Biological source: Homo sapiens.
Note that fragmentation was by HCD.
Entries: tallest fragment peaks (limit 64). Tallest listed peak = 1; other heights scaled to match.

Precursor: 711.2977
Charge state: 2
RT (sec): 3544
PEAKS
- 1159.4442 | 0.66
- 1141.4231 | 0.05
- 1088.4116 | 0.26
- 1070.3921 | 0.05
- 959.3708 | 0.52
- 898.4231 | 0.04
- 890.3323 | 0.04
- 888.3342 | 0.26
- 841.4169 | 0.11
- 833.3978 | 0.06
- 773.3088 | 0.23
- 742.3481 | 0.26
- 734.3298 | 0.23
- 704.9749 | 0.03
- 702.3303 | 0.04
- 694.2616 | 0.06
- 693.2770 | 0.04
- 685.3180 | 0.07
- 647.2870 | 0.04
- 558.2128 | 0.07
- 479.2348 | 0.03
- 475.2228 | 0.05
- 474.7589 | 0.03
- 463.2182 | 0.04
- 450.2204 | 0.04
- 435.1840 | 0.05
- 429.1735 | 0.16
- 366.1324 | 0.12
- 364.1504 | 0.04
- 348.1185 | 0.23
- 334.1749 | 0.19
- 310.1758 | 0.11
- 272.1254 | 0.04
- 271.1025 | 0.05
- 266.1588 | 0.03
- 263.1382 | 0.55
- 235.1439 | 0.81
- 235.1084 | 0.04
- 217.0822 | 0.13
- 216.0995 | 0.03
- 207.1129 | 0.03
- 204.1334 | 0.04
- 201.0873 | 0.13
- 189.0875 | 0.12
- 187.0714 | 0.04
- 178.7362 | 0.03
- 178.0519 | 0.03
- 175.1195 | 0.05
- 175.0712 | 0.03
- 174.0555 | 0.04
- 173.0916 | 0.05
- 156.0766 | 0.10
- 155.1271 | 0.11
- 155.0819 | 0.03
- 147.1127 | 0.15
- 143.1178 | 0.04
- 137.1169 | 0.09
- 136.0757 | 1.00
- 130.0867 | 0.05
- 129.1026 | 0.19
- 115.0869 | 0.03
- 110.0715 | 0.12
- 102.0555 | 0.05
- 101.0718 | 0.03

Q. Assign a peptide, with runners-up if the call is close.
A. VYAEADSQESADH [0.99]

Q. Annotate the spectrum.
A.
- 156.0766: y1
- 271.1025: y2
- 429.1735: y4
- 558.2128: y5
- 773.3088: y7
- 888.3342: y8
- 959.3708: y9
- 1088.4116: y10
- 1159.4442: y11
- 263.1382: b2
- 334.1749: b3
- 463.2182: b4
- 1070.3921: y10-H2O
- 1141.4231: y11-H2O
- 235.1439: a2
- 173.0916: AE-CO internal
- 187.0714: AD internal
- 189.0875: ES-CO internal
- 201.0873: AE internal
- 207.1129: YA-CO internal
- 216.0995: SQ internal
- 217.0822: ES internal
- 235.1084: YA internal
- 272.1254: AEA internal
- 364.1504: YAE internal
- 435.1840: YAEA internal
- 101.0718: Q immonium
- 102.0555: E immonium
- 110.0715: H immonium
- 136.0757: Y immonium

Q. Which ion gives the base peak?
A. m/z 136.0757 is due to Y immonium, that is, the immonium ion of tyrosine.